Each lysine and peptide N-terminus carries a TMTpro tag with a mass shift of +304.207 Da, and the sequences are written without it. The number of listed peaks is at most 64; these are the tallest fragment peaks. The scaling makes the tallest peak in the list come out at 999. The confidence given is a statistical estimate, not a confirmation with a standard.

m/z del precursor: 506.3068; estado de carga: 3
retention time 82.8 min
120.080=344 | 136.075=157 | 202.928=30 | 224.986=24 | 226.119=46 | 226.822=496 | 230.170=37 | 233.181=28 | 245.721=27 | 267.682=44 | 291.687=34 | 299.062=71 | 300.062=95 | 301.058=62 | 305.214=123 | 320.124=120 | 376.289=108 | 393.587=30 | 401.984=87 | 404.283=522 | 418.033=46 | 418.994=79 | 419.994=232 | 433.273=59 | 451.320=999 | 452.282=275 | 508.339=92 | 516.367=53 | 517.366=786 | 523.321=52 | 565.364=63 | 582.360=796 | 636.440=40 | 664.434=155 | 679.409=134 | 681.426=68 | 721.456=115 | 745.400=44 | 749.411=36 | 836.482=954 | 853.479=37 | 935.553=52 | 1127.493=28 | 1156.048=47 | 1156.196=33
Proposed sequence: VLFGDVMK
Confidence: very strong
Next best: -
PTMs: only the fixed ones
Monoisotopic mass: 1515.8980 Da
Precursor error: +0.4 ppm
Share of listed intensity explained: 68%
Bonds covered: 7 of 7
Protein: S1 motif domain-containing protein (Bd0954, Q6MPA5)
Position in protein: 370-377
Organism: Bdellovibrio bacteriovorus
Labelled peaks:
m/z 120.080: Imm-F
m/z 291.687: y(2)²⁺
m/z 305.214: cleaved tag
m/z 320.124: FGD internal
m/z 376.289: a(1)
m/z 404.283: b(1)
m/z 451.320: y(1)
m/z 517.366: b(2)
m/z 582.360: y(2)
m/z 636.440: a(3)
m/z 664.434: b(3)
m/z 681.426: y(3)
m/z 721.456: b(4)
m/z 836.482: b(5)
m/z 853.479: y(5)
m/z 935.553: b(6)

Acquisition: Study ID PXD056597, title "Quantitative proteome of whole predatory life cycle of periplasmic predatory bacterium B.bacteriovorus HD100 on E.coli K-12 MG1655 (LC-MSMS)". Source species: Bdellovibrio bacteriovorus HD100. Sample details: strain: HD100 and K-12 MG1655; material: cell pellet; genotype: wild type; medium: Ca/HEPES buffer. The protein sample was treated with trypsin for digestion. The instrument in this experiment was Orbitrap Fusion Lumos.